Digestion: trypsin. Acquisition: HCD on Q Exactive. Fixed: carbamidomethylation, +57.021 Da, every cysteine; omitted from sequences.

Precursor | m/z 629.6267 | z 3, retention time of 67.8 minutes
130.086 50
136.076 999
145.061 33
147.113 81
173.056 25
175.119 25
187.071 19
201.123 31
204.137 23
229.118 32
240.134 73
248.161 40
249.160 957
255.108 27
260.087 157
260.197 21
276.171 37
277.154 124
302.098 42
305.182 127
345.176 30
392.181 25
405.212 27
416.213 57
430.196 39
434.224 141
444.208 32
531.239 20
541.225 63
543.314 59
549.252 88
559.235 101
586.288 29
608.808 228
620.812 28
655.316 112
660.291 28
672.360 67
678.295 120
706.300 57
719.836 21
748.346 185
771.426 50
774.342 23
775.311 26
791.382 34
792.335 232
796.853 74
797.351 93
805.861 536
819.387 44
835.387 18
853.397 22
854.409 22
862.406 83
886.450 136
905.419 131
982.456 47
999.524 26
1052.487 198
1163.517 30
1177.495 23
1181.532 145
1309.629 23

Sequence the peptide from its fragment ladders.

The precursor sits at m/z 629.6267 with charge 3+, so the neutral mass is 1885.858 Da.

y series, C-terminal end first, starting from the mass of water plus a proton (19.018):
y1 147.113: +128.095 = K
y2 248.161: +101.048 = T
y3 305.182: +57.021 = G
y4 434.224: +129.042 = E
y5 549.252: +115.028 = D
y6 678.295: +129.043 = E
y7 792.335: +114.040 = N
y8 905.419: +113.084 = L/I
y9 1052.487: +147.068 = F
y10 1181.532: +129.045 = E
y11 1309.629: +128.097 = K
Step from the final y ion to the whole peptide (MH+): 577.24 = a stretch that the mass alone does not identify

In the b series, reading runs from the N-terminus and begins at a proton (1.007):
b2 277.154: +276.147 = perhaps L/I + Y (order unknown)
b3 392.181: +115.027 = D
b? 835.387: +443.206 = a stretch that the mass alone does not identify
b? 982.456: +147.069 = F

Given the precursor mass, the b ion at 392.181 and the y ion at 1309.629 break bonds that are 186.06 apart: perhaps W, or A + D, or E + G (order unknown)

Sequence with mass gaps: [276.147]D[186.06]KEFLNEDEGTK. Leu and Ile weigh the same, so both are written L.

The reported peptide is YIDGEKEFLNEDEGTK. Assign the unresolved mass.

276.147 Da is YI, whose residues add up to 276.147.
186.06 Da is GE, whose residues add up to 186.064.
The whole peptide comes to 1885.858 Da, against 1885.858 measured.

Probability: 99%
Marked peaks: y(1)-17 at 130.086 | immonium Y at 136.076 | DG-28 internal at 145.061 | y(1) at 147.113 | DG internal at 173.056 | GE internal at 187.071 | ID-28 internal at 201.123 | ID internal at 229.118 | y(2) at 248.161 | a(2) at 249.160 | b(2) at 277.154 | DGE internal at 302.098 | y(3) at 305.182 | b(3) at 392.181 | KEF internal at 405.212 | y(4)-18 at 416.213 | DGEK internal at 430.196 | y(4) at 434.224 | y(8)-18^2 at 444.208 | y(5)-18 at 531.239 | y(5) at 549.252 | y(11)^2 at 655.316 | y(6) at 678.295 | y(12)^2 at 719.836 | y(13)^2 at 748.346 | y(7)-17 at 775.311 | y(7) at 792.335 | y(14)-18^2 at 796.853 | y(14)-17^2 at 797.351 | y(14)^2 at 805.861 | b(7) at 835.387 | y(15)-18^2 at 853.397 | y(15)^2 at 862.406 | y(8) at 905.419 | b(8) at 982.456 | y(9) at 1052.487 | y(10)-18 at 1163.517 | y(10) at 1181.532 | y(11) at 1309.629